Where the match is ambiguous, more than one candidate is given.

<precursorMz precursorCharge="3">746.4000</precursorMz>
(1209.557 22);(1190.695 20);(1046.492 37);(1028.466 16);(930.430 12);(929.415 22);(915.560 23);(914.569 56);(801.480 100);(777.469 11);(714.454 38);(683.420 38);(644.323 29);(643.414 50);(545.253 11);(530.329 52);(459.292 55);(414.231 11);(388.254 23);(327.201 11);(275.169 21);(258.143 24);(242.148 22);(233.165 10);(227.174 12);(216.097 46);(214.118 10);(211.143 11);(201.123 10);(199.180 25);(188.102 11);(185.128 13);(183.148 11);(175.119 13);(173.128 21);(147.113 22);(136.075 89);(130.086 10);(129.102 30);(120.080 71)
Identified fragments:
mz,ion
147.113,y1
275.169,y2
388.254,y3
459.292,y4
530.329,y5
643.414,y6
714.454,y7
801.480,y8
914.569,y9
1190.695,y11
216.097,b2
545.253,b5
644.323,b6
1046.492,b10
1209.557,b11
129.102,y1-H2O
130.086,y1-NH3
258.143,y2-NH3
929.415,b9-H2O
188.102,a2
173.128,int. LS-CO
185.128,int. AL
199.180,int. LL-CO
201.123,int. LS
227.174,int. LL
242.148,int. LQ
327.201,int. ALAA
136.075,Imm-Y
Candidate: NTSELVSSEVYLLSALAALQK picked at isotope +1 - fairly confident
Mods: none; Chemical formula: C99H166N24O34; Calculated mass: 2235.1998 Da; Bonds covered: 14 of 20; Protein: HEAT repeat-containing protein 1 (HEATR1, Q9H583); Neutral mass: 2236.178 Da (M+1 peak); Order taken from the database: N1-T2, S3-L5, S7-V10

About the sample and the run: Sample origin: Homo sapiens. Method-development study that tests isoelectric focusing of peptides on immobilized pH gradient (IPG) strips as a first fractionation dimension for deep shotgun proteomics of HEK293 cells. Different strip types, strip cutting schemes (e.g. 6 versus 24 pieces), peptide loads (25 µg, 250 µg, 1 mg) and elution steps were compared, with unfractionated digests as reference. The sample: run type: fraction series; strain: HEK293; material: cells; dose: 1 mg peptide; fraction: 03. For digestion, trypsin was used. Fragmentation was done with HCD.